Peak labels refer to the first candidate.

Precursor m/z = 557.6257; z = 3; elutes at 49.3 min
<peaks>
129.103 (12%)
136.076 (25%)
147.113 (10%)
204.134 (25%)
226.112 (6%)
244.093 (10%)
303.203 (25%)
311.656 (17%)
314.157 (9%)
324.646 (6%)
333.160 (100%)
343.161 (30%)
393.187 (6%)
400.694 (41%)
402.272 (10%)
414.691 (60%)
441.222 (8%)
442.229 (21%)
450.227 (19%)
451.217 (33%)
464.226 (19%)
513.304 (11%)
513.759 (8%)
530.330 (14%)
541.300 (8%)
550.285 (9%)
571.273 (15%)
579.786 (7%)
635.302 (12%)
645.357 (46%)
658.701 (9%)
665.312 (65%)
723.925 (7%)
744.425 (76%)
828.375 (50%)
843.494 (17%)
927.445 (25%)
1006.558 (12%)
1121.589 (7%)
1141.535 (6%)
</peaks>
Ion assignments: y1-H2O = 129.10 | immonium Y = 136.08 | y1 = 147.11 | y2 = 204.13 | b4²⁺ = 226.11 | internal-DQ = 244.09 | y3 = 303.20 | b3 = 314.16 | b6-NH3²⁺ = 324.65 | b6²⁺ = 333.16 | internal-VDQ = 343.16 | y4 = 402.27 | b7²⁺ = 414.69 | internal-VVDQ = 442.23 | b4 = 451.22 | b8²⁺ = 464.23 | y5-NH3 = 513.30 | b9²⁺ = 513.76 | y5 = 530.33 | b5 = 550.29 | b10²⁺ = 571.27 | b11²⁺ = 635.30 | y6 = 645.36 | b6 = 665.31 | y7 = 744.43 | b7 = 828.38 | y8 = 843.49 | b8 = 927.45 | y9 = 1006.56 | y10 = 1121.59 | b10 = 1141.54
Call: [Carbamyl]-GGRHVDYVVDQVVGK - 99%
Modified residues: carbamylation on the N-terminus | Molecular formula: C72H115N23O23 | Explained intensity: 86% | Bonds covered: 12 of 14 | Protein: DNA topoisomerase 2-beta (TOP2B, Q02880) | Location: 343-357 | Protein's organism: Homo sapiens | Order not fixed by the main ion series: G1-R3

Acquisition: Organism(s): Homo sapiens. Digestion protease: trypsin. Peptide fragmentation: HCD.